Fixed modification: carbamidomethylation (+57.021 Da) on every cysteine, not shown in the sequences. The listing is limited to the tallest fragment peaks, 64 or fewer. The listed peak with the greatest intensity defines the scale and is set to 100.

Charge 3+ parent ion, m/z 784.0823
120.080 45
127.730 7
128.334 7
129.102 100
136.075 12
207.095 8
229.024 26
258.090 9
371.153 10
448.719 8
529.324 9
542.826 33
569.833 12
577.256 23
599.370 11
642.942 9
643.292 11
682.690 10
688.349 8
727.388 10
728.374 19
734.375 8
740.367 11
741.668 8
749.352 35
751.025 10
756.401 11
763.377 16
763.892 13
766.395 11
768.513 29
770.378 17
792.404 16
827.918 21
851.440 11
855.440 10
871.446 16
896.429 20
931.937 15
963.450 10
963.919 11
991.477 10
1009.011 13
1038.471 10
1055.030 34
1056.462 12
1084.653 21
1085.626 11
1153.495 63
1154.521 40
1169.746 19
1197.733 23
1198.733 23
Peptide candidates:
1. KIASASRVTAVIPCFPYARQD: very likely
Mods: only the fixed ones; Molecular formula: C104H168N30O30S; Calculated mass: 2349.2263 Da; Intensity explained: 38%; Cleavages seen: 6 of 20; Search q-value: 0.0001; Residues the ladder does not order: K1-I2, A3-V11, P16-D21
Marked peaks: immonium F = 120.08; immonium Y = 136.08; y7(2+) = 448.72; b11(2+) = 542.83; y9(2+) = 577.26; b12(2+) = 599.37; y6 = 749.35; y7 = 896.43; y19(2+) = 1055.03; y8 = 1056.46; b11 = 1084.65; y9 = 1153.50; b12 = 1197.73; b12 M+1 = 1198.73

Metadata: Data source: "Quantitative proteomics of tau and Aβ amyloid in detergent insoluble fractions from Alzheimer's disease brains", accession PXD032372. Origin (species): Homo sapiens. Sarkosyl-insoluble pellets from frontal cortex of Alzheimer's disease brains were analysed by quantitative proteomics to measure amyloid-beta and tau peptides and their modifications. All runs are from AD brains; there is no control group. Sample conditions: material: frontal cortex; clinical group: Alzheimer's disease. The digesting enzyme was Lys-N. The peptide ions were fragmented by HCD; the mass spectrometer was Orbitrap Eclipse.